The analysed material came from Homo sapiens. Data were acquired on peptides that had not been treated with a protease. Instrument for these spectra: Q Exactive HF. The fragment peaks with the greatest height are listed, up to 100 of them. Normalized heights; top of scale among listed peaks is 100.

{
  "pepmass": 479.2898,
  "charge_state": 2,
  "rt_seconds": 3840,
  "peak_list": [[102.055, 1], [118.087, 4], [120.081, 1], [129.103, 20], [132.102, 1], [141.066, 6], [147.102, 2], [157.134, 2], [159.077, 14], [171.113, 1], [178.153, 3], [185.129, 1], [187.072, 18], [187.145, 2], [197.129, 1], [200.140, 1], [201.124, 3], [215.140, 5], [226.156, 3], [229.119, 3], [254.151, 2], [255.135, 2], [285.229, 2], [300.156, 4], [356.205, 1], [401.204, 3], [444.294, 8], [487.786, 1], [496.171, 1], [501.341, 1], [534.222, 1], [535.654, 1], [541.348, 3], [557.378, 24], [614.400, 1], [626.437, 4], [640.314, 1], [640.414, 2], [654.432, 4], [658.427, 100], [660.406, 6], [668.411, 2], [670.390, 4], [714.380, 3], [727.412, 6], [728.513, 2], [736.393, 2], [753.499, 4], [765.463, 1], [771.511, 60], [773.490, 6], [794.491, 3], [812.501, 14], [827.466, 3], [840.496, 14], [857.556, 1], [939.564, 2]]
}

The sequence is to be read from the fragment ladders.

Precursor m/z 479.2898, charge 2+, neutral mass 956.565 Da.

y ladder (C-terminus first), start = water + proton (19.018):
y1 118.087: +99.069 = V
y ion 444.294: +326.207 = a gap (residues unknown)
y ion 557.378: +113.084 = L/I
y ion 658.427: +101.049 = T
y ion 771.511: +113.084 = L/I
Remainder from the last y ion to MH+: 186.06 = a gap, perhaps W, or A + D, or E + G

b series | from N-terminus | start H+ (1.007):
b ion 187.072: +186.065 = a gap, perhaps W, or A + D, or E + G
b ion 300.156: +113.084 = L/I
b ion 401.204: +101.048 = T
b ion 670.390: +269.186 = a gap, perhaps L/I + R
b ion 727.412: +57.022 = G
b ion 840.496: +113.084 = L/I
Gap between the last b ion and the whole peptide (MH+, less water): 99.07 = V

Between the cleavages of b 670.390 and y 444.294, by the precursor mass: 156.10 = R

These steps get as far as <gap 186.065>LTLRGLV, leaving the gaps open. I and L are not distinguished.

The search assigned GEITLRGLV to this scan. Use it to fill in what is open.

- GE: calculated 186.064, observed 186.065
Whole peptide: calculated 956.565 Da, measured 956.565.

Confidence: confident, 99%
Marked peaks: Imm-E at 102.055, y1 at 118.087, a2 at 159.077, internal GL at 171.113, b2 at 187.072, internal IT-CO at 187.145, internal IT-H2O at 197.129, internal IT at 215.140, b3 at 300.156, b4 at 401.204, y4 at 444.294, y5 at 557.378, y6-H2O at 640.414, y6 at 658.427, b6 at 670.390, b7 at 727.412, y7-H2O at 753.499, y7 at 771.511, a8 at 812.501, b8 at 840.496